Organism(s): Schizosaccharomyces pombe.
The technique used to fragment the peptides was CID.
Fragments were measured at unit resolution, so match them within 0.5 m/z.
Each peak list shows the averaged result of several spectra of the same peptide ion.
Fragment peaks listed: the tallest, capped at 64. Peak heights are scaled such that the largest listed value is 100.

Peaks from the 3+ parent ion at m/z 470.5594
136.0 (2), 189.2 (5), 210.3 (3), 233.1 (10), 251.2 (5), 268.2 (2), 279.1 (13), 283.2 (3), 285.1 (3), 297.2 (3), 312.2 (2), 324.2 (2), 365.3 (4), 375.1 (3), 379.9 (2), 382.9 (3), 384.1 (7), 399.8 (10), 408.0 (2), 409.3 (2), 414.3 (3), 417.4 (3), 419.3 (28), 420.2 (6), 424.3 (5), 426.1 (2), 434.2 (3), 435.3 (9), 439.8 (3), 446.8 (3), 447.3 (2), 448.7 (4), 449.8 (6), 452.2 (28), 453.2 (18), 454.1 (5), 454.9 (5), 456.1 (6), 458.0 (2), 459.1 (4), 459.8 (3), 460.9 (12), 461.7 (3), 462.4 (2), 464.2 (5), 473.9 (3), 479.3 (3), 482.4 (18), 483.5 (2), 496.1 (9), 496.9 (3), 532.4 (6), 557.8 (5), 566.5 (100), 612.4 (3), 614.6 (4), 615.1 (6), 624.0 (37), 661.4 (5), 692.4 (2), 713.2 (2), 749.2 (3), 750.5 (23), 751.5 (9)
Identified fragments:
  566.5 y8^2
  624.0 y9^2
  419.3 y3
  279.1 b2
  399.8 y6^2
  233.1 b3^2
  496.1 b7^2
  420.2 y3 13C
  532.4 y4
  661.4 y5
  612.4 b4
Proposed peptide: YDWFHEIPFR
Assignment confidence: 0.99
Matched intensity: 45% | Backbone bonds with an ion: 7 of 9 | Protein: Uncharacterized protein P8A3.02c (SPAP8A3.02c, Q9UT12) | Position in protein: 182-191 | Stretches of unproven order: P8-R10